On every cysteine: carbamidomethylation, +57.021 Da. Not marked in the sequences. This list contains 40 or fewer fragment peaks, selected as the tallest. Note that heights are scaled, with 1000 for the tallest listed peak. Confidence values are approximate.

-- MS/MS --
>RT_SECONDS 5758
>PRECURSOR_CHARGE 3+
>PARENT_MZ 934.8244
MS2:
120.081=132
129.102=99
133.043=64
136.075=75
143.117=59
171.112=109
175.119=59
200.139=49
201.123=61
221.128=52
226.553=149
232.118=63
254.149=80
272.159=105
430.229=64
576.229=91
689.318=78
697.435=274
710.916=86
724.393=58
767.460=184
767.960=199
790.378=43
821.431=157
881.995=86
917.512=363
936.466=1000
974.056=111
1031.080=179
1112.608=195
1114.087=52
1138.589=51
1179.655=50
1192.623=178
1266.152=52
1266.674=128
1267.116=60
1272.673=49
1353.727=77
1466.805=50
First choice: VATFCYNIANDLPIEIRDPNVVLR - 99%
Formula: C125H200N34O37S; Calculated mass: 2801.4534 Da; Error: -0.7 ppm; Intensity explained: 51%; Bond coverage: 12 of 23; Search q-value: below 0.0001; From protein: WxcM-like protein,NAD dependent epimerase/dehydratase family protein (Ferpe_0105, H9U9S4); Position in protein: 146-169; Observed mass: 2801.451 Da
Identified fragments: 120.081 = imm. F, 133.043 = imm. C(cam), 136.075 = imm. Y, 143.117 = a2, 171.112 = b2, 175.119 = y1, 254.149 = b3-H2O, 272.159 = b3, 697.435 = y6, 710.916 = y12++, 767.460 = y13++, 767.960 = y13++ iso1, 881.995 = y15++, 917.512 = y16++, 974.056 = y17++, 1031.080 = y18++, 1112.608 = y19++, 1192.623 = y20++, 1266.152 = y21++

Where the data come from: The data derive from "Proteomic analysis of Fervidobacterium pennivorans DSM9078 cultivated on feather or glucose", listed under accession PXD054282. The sample analysed here came from Fervidobacterium pennivorans DSM 9078. Experimental condition: strain: DSM 9078; genome: CP003260. Digestion was done with trypsin. Instrument for these spectra: Orbitrap Exploris 480.